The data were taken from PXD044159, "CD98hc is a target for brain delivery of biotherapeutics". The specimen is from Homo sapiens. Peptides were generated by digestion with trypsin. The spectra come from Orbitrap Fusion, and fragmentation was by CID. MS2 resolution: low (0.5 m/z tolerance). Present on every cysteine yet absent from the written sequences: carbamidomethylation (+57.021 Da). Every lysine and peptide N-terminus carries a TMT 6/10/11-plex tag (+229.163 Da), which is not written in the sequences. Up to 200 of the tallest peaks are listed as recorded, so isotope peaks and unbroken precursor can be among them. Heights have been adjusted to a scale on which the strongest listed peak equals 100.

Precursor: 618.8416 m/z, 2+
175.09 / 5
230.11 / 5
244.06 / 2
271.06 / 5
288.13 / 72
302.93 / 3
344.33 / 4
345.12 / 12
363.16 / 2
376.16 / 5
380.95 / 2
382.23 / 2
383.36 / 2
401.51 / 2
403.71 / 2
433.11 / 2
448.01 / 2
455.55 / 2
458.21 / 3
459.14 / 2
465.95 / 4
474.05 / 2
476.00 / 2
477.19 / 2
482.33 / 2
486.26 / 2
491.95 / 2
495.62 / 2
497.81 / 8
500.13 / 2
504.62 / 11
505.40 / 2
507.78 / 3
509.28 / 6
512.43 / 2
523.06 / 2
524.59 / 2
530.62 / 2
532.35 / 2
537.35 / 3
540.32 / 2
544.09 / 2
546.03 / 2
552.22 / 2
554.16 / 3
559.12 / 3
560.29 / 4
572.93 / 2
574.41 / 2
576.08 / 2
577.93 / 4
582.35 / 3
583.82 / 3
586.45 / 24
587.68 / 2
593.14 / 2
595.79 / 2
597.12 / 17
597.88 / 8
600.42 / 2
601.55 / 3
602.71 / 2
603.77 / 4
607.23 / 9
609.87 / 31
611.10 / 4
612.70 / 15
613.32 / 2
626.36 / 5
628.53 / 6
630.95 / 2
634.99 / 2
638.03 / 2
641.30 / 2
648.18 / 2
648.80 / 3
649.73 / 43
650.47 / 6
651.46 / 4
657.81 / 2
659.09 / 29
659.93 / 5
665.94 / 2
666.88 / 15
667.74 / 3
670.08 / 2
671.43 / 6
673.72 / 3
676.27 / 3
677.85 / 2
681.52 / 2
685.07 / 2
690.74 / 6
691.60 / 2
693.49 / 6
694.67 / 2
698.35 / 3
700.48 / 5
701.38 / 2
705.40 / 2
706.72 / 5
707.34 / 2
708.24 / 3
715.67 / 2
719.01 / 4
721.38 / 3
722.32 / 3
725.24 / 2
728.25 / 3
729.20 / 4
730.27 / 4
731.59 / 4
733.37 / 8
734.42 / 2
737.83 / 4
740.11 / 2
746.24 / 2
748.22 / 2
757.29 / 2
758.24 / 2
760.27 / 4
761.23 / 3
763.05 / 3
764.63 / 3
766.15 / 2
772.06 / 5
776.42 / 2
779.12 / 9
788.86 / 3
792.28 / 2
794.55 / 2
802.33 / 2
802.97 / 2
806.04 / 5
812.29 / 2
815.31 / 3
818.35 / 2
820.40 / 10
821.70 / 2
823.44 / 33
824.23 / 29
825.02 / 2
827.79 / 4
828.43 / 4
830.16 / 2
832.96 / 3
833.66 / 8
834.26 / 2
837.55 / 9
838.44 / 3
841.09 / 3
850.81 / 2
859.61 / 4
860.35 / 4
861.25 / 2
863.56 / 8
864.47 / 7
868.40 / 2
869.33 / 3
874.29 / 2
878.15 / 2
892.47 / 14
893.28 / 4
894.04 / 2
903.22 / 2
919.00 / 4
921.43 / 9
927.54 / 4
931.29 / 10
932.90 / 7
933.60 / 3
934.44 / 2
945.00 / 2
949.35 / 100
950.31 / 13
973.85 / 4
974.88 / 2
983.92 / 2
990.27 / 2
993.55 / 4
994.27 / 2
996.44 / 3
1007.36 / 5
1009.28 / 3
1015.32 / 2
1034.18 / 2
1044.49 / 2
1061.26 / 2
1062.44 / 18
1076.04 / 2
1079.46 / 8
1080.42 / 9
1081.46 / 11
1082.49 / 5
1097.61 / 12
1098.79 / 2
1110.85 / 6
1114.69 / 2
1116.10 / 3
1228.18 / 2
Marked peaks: y1 +R (175.09), y2 +I (288.13), y6 (779.12), y7 +L (892.47), b1 +D (345.12), b2 +L (458.21), b3 +Q (586.45), b4 +F (733.37), b5 +S (820.40), b6 +E (949.35), b7 +I (1062.44), b6-H2O (931.29), a6 (921.43), parent-H2O^2 (609.87), b4 M+1 (734.42), y7 M+1 (893.28), b6 M+1 (950.31)
Ranked matches:
- DLQFSEIR - 0.99
PTMs: only the fixed ones | Molecular formula: C52[13C]4H90N13[15N]O17 | Monoisotopic mass: 1235.6713 Da | Bonds covered: 7 of 7 | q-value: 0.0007 | Residues the ladder does not order: none